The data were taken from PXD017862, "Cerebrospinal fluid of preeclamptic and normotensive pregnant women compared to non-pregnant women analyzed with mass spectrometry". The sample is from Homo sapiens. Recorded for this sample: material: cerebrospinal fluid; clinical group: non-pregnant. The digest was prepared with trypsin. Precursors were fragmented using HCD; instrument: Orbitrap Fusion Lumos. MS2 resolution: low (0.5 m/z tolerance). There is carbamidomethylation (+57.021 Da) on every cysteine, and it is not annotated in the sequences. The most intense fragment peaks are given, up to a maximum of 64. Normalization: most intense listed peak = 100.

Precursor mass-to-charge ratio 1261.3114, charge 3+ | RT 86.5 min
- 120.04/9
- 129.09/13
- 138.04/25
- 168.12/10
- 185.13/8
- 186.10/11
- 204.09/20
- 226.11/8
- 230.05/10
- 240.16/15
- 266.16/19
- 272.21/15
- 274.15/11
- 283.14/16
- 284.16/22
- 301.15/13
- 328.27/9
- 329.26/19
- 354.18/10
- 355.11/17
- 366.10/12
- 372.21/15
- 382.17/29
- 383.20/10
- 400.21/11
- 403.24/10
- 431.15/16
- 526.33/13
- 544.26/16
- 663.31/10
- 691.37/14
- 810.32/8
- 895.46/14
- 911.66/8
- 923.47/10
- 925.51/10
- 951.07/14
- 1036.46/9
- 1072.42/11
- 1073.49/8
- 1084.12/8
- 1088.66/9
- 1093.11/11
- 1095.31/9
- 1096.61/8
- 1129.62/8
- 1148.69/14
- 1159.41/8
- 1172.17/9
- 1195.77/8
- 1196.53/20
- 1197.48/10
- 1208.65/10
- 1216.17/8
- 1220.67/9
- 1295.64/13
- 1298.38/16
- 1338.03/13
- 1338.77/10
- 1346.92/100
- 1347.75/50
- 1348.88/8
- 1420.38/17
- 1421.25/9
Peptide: GTVAAPSVFIFPPSDEQLKSGTASVVCLLNNFYPR
Reliability: 90%
Other possibilities: none in contention
Modifications: only the fixed ones | Error: -1.6 ppm | Cleavages seen: 12 of 34 | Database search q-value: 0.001 | Protein: Immunoglobulin kappa light chain (P0DOX7) | Position in protein: 108-142 | Precursor neutral mass: 3780.912 Da
Identified fragments:
120.04: imm(F)
230.05: a(3)
240.16: b(3)-H2O
272.21: y(2)
301.15: a(4)
329.26: b(4)
372.21: a(5)
382.17: b(5)-H2O
383.20: b(5)-H2O isotope
400.21: b(5)
810.32: y(6)
923.47: y(7)
925.51: b(10)-H2O
1036.46: y(8) or b(20)++
1084.12: y(19)++
1148.69: y(20)++
1196.53: y(9)
1197.48: y(9) isotope
1295.64: y(10)
1298.38: y(23)++
1346.92: y(24)++
1420.38: y(25)++